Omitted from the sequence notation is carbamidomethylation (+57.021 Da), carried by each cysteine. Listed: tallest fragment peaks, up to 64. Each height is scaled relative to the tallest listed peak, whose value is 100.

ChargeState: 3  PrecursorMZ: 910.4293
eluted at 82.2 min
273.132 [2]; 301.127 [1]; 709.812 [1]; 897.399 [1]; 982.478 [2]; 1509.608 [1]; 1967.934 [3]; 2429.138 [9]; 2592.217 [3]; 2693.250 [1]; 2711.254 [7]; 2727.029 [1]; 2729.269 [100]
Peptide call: HYSGAYSTFGHGDENTWLTAFVLR
How sure: 60%
Other candidates: n/a
Peak annotations: 273.132 a2; 301.127 b2; 982.478 y17^2; 1509.608 b14; 2429.138 y22; 2592.217 y23; 2729.269 precursor

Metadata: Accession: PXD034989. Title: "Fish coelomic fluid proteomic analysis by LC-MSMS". Proteolysis was carried out with trypsin. The spectra were recorded on timsTOF Pro.